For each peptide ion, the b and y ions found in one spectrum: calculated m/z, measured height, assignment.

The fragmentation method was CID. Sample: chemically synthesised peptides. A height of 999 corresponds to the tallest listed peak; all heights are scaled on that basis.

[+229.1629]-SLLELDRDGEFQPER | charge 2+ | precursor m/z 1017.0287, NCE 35
317.202 30 b1
401.214 60 y3
430.286 80 b2
431.706 10 y7++
528.816 10 b7++
529.273 20 y4
543.370 100 b3
567.270 50 y9++
586.330 10 b8++
672.413 210 b4
676.341 340 y5
679.362 20 b10++
681.326 40 y11++
745.847 10 y12++
752.896 10 b11++
785.497 80 b5
802.389 50 y13++
816.925 100 b12++
858.931 40 y14++
862.405 999 y7
865.452 10 b13++
900.524 969 b6
929.973 190 b14++
977.432 280 y8
1056.625 100 b7
1133.533 280 y9
1171.652 859 b8
1228.673 30 b9
1357.716 300 b10
1361.644 50 y11
1504.785 80 b11
1632.843 160 b12
1858.938 260 b14

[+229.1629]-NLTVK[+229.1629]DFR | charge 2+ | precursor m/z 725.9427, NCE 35
322.187 699 y2
344.213 50 b1
437.214 10 y3
457.297 50 b2
507.839 20 b5++
554.340 10 y7++
558.345 20 b3
565.353 70 b6++
638.887 40 b7++
657.413 20 b4
794.472 30 y4
893.541 20 y5
994.588 60 y6
1014.671 20 b5
1107.672 50 y7
1129.698 999 b6
1276.767 50 b7

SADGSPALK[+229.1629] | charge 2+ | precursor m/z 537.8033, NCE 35
274.103 30 b3
329.228 160 y4++
331.125 20 b4
372.744 50 y5++
376.276 220 y1
401.255 60 y6++
418.157 360 b5
458.769 110 y7++
489.360 100 y2
494.287 60 y8++
515.210 170 b6
560.397 40 y3
586.247 40 b7
657.450 999 y4
699.331 110 b8
744.482 50 y5
801.503 30 y6
916.530 20 y7

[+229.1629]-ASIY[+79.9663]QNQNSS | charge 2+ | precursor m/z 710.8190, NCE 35
307.125 227 y3
435.183 45 y4
501.323 454 b3
549.226 409 y5
677.285 999 y6
744.353 454 b4
872.412 727 b5
920.315 272 y7
986.455 454 b6
1114.513 954 b7
1120.431 45 y9
1228.556 91 b8

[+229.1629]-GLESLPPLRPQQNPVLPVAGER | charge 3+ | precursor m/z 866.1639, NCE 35
287.192 40 b1
361.183 10 y3
400.276 70 b2
529.318 210 b3
596.866 120 b9++
616.350 290 b4
628.341 130 y6
702.883 30 y13++
709.422 30 b11++
729.434 440 b5
741.425 80 y7
773.451 90 b12++
780.934 20 y14++
830.473 200 b13++
837.476 60 y15++
840.494 40 y8
878.999 50 b14++
886.002 40 y16++
928.533 260 b15++
934.529 999 y17++
937.547 210 y9
985.075 370 b16++
991.071 150 y18++
1034.587 450 y19++
1036.624 30 b8
1051.589 50 y10
1083.136 30 b18++
1099.108 130 y20++
1118.654 50 b19++
1147.165 30 b20++
1155.650 100 y21++
1179.648 30 y11
1192.725 30 b9
1211.686 170 b21++
1404.759 130 y13
1545.895 20 b12
1659.938 10 b13
1969.143 30 b16